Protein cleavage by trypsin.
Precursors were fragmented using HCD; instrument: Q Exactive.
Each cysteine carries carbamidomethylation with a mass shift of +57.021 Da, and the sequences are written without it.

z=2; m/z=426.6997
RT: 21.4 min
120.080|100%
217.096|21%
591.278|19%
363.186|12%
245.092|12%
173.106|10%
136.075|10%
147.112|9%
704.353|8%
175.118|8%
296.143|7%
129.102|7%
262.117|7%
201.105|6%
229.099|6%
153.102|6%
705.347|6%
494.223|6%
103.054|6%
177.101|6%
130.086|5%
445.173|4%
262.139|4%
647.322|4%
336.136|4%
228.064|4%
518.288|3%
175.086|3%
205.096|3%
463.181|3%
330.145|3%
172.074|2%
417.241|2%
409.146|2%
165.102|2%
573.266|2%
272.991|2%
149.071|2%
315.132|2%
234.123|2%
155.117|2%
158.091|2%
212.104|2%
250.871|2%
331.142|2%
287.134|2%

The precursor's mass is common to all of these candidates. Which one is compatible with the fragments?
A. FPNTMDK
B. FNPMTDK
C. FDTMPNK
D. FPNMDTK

B

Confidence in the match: secure, 98%
Explained peaks:
ion	m/z
immonium F	120.080
y1-H2O	129.102
y1-NH3	130.086
y1	147.112
int PM-CO	201.105
int PM	229.099
a2	234.123
b2-NH3	245.092
b2	262.117
y2	262.139
y5-H2O++	287.134
y5++	296.143
int PMT	330.145
y3	363.186
int PMTD	445.173
y4	494.223
y5-H2O	573.266
y5	591.278